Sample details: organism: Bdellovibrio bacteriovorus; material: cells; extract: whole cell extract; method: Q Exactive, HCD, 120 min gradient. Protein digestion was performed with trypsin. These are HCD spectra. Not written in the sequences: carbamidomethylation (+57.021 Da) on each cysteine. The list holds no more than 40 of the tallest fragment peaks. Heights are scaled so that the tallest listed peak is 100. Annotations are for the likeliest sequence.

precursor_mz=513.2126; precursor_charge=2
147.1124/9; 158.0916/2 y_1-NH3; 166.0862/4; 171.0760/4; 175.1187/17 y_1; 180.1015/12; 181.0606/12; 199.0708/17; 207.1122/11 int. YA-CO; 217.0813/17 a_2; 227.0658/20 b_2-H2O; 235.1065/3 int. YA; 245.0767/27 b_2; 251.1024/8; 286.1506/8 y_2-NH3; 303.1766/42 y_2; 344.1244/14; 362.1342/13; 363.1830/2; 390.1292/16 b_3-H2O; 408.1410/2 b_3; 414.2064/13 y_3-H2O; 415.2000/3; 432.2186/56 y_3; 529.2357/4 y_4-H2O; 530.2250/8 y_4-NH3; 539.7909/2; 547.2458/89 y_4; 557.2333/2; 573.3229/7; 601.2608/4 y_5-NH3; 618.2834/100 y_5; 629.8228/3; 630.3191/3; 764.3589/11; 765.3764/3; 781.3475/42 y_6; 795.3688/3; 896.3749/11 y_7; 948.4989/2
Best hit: EDYADEQR
Reliability: almost certain
Formula: C41H60N12O19
Calculated mass: 1024.4098 Da
Matched intensity: 78%
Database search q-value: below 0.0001
Organism: Bdellovibrio bacteriovorus
Observed mass: 1024.411 Da
Residues the ladder does not order: none